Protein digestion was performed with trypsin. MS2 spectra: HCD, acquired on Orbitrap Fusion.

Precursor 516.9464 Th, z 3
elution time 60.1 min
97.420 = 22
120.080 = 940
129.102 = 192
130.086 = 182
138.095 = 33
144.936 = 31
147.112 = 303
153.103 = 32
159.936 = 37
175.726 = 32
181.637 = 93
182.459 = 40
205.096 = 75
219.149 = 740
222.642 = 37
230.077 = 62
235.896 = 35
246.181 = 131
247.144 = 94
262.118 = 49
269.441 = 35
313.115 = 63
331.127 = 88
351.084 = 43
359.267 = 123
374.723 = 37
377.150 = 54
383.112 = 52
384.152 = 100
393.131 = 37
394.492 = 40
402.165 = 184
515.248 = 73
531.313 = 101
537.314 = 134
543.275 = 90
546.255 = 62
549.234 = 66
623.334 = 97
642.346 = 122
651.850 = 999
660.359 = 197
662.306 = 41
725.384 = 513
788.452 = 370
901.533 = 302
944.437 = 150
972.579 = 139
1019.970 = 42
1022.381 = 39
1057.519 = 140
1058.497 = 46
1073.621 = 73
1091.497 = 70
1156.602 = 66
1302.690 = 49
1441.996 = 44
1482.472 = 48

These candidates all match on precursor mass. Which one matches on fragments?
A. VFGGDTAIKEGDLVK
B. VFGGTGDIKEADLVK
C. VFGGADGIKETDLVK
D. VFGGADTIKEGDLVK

Best fit: A

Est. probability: 99%
Labelled peaks: y1 = 147.112 | y2 = 246.181 | y3 = 359.267 | y5 = 531.313 | y6 = 660.359 | y7 = 788.452 | y8 = 901.533 | y9 = 972.579 | y10 = 1073.621 | y10(2+) = 537.314 | y12(2+) = 623.334 | y13 = 1302.690 | y13(2+) = 651.850 | y14(2+) = 725.384 | b2 = 247.144 | y1-H2O = 129.102 | y1-NH3 = 130.086 | y6-H2O = 642.346 | a2 = 219.149 | internal FG = 205.096 | internal GGD = 230.077 | internal FGG = 262.118 | internal GGDT = 331.127 | Imm-F = 120.080